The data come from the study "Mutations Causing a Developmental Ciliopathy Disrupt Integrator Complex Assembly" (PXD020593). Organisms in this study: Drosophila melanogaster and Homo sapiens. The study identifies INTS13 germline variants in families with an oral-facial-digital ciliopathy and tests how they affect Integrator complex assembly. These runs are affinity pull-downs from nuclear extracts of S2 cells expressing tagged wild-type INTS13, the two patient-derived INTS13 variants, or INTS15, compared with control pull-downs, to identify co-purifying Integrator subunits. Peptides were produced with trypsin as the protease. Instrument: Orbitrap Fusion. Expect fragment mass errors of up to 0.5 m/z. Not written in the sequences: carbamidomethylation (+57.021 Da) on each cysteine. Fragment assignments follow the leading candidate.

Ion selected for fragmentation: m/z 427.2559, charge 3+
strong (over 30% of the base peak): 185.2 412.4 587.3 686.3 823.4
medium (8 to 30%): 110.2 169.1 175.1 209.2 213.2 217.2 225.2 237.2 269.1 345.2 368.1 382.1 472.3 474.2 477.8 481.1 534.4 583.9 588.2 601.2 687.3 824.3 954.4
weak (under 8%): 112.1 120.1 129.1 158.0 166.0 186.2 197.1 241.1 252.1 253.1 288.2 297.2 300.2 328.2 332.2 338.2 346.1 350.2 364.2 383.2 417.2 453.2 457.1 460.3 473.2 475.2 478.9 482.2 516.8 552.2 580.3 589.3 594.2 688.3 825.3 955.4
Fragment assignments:
- y1, 175.1
- y2, 288.2
- y3, 345.2
- y4, 474.2
- y5, 587.3
- y6, 686.3
- y7, 823.4
- y7(2+), 412.4
- y8, 954.4
- y8(2+), 477.8
- y9(2+), 534.4
- y10(2+), 583.9
- b2, 213.2
- b5, 594.2
- y1-17, 158.0
- y3-17, 328.2
- a2, 185.2
- imm. H, 110.2
- y4 iso1, 475.2
- y5 iso1, 588.2
- y6 iso1, 687.3
- y7 iso1, 824.3
- y8 iso1, 955.4
Matches:
- IVLMHVIEGLR: near certain
Modifications: none
Calculated monoisotopic mass: 1278.7482 Da
Precursor mass error: -1.8 ppm
Intensity explained: 69%
From protein: Wee1-like protein kinase (Wee1, P54350)
Protein positions: 340-350
Taxon: Drosophila melanogaster
Order not fixed by the main ion series: none